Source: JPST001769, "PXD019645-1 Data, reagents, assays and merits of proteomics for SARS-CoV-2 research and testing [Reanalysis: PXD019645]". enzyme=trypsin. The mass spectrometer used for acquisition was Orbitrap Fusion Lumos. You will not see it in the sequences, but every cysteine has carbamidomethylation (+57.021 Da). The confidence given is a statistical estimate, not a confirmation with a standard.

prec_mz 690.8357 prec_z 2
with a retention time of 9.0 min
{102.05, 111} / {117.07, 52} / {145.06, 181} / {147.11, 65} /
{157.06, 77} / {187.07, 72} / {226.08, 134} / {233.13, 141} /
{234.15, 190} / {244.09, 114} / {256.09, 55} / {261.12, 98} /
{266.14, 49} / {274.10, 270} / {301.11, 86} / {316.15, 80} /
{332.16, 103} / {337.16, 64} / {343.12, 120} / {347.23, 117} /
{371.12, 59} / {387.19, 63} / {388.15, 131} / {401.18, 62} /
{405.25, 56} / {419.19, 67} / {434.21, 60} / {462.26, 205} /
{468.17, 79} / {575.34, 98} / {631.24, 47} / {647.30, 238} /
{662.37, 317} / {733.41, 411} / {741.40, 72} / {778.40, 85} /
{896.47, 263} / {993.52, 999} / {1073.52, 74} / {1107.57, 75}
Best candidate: SGENPYASIDISK 99%
Modified residues: none | Elemental formula: C59H93N15O23 | Calculated monoisotopic mass: 1379.6569 Da | Mass error: -0.0 ppm | Share of listed intensity explained: 87% | Cleavages seen: 11 of 12 | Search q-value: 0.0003 | Stretches of unproven order: S1-G2
Fragment matches: 102.05 = immonium E, 117.07 = a2, 145.06 = b2, 147.11 = y1, 187.07 = int GE, 226.08 = int EN-H2O, 233.13 = int PY-CO, 234.15 = y2, 244.09 = int EN, 256.09 = b3-H2O, 261.12 = int PY, 274.10 = b3, 301.11 = int GEN, 316.15 = int SID, 332.16 = int PYA, 347.23 = y3, 371.12 = b4-NH3, 387.19 = int ASID, 388.15 = b4, 419.19 = int PYAS, 462.26 = y4, 468.17 = b5-NH3, 575.34 = y5, 631.24 = b6-NH3, 647.30 = int PYASID, 662.37 = y6, 733.41 = y7, 896.47 = y8, 993.52 = y9, 1107.57 = y10